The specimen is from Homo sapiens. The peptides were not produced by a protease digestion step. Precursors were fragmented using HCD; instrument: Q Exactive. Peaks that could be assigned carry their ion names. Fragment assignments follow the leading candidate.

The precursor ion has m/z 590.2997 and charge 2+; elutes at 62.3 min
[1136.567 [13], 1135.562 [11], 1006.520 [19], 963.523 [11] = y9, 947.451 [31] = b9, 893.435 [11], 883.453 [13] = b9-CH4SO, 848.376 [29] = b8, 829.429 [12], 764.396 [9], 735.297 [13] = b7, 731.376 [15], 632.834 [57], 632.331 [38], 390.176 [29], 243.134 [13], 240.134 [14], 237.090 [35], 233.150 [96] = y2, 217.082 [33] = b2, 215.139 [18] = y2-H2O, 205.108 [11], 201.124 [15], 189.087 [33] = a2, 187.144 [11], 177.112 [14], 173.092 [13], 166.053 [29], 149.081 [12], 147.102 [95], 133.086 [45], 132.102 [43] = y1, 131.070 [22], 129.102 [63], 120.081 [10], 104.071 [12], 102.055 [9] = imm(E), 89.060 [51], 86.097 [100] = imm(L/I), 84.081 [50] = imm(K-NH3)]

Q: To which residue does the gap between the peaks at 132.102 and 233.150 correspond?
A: The gap comes to 101.048. The residue that fits is threonine (T), residue mass 101.048.

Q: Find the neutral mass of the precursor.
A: Applying (m/z − 1.00728) × 2 yields 1178.585 Da.

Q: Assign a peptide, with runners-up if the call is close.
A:
1) SEDGM[Oxidation]KALVTL, 99%

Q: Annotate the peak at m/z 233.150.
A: It is y2 at m/z 233.150: the last 2 residues (TL), charge 1+.